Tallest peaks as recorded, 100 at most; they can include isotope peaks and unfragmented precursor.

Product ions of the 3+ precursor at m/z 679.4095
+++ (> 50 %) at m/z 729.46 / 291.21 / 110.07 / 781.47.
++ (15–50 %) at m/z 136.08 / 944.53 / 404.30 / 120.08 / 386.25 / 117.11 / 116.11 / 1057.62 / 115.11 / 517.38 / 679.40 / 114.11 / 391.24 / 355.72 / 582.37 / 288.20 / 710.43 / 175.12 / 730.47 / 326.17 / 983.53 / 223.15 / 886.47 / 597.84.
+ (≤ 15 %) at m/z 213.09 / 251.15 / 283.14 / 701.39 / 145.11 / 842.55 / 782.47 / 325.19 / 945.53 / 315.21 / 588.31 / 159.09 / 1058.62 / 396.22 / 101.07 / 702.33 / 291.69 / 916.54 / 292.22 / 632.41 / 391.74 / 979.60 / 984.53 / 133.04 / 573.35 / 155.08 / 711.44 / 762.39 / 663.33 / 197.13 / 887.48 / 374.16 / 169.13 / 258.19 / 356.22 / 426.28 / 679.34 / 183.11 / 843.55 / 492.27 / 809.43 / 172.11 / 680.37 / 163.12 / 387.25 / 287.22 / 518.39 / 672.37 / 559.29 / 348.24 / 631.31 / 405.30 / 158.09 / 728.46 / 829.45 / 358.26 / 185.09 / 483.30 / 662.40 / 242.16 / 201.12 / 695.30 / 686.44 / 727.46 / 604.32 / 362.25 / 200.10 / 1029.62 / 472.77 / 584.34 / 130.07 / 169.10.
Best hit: [+144.1021]-GLAPVQAYLHIPDIIK[+144.1021], 99%
Monoisotopic mass: 2035.2074 Da
Backbone bonds with an ion: 14 of 15
Observed mass: 2035.207 Da
Residues the ladder does not order: G1-L2
Fragment annotation:
101.07 → immonium Q
110.07 → immonium H
114.11 → tag reporter
115.11 → tag reporter
116.11 → tag reporter
117.11 → tag reporter
136.08 → immonium Y
145.11 → cleaved tag
169.10 → AP internal
169.13 → PV-CO internal
172.11 → QA-CO internal
185.09 → PD-CO internal
197.13 → PV internal
200.10 → QA internal
213.09 → PD internal
223.15 → LH-CO internal
251.15 → LH internal
287.22 → a2
291.21 → y1
292.22 → y1 iso1
315.21 → b2
325.19 → PVQ internal
326.17 → IPD internal
358.26 → a3
386.25 → b3
387.25 → b3 iso1
396.22 → APVQ internal
404.30 → y2
405.30 → y2 iso1
483.30 → b4
517.38 → y3
518.39 → y3 iso1
559.29 → PVQAY internal
582.37 → b5
597.84 → b10++
632.41 → y4
672.37 → PVQAYL internal
710.43 → b6
711.44 → b6 iso1
729.46 → y5
730.47 → y5 iso1
781.47 → b7
782.47 → b7 iso1
842.55 → y6
843.55 → y6 iso1
916.54 → a8
944.53 → b8
945.53 → b8 iso1
979.60 → y7
1029.62 → a9
1057.62 → b9
1058.62 → b9 iso1

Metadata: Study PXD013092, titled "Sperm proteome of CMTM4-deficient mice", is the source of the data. Sampled organism(s): Mus musculus. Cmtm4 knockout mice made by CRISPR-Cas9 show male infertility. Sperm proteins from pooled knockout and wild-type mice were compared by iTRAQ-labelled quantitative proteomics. Sample details: material: sperm; itraq mix: Cmtm4 knockout and wild type. Digestion: trypsin. Data were collected on Q Exactive.